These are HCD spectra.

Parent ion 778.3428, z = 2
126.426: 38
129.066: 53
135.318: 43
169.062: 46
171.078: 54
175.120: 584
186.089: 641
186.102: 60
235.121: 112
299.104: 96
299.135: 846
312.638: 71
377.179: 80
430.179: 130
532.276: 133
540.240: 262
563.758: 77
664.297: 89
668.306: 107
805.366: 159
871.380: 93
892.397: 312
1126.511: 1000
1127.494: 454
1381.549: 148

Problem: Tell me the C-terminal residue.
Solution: Arginine, i.e. R.

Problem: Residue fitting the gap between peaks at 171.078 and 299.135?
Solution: The gap comes to 128.057. The residue that fits is glutamine (Q), residue mass 128.059.

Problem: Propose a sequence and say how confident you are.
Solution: [+42.0106]-AGQMPHSHQYSDR 99%

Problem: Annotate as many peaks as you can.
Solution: 171.078 b2 | 175.120 y1 | 186.089 internal GQ | 235.121 internal PH | 299.135 b3 | 377.179 y3 | 430.179 b4 | 540.240 y4 | 563.758 y9^2+ | 664.297 b6 | 668.306 y5 | 805.366 y6 | 892.397 y7 | 1126.511 y9

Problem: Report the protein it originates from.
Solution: Dual specificity tyrosine-phosphorylation-regulated kinase 1A (DYRK1A, Q13627), residues 31 to 43.

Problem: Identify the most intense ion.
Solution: m/z 1126.511: y9, the last 9 residues (PHSHQYSDR), charge 1+.

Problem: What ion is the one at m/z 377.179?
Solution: m/z 377.179 is due to y3, that is, the last 3 residues (SDR), charge 1+.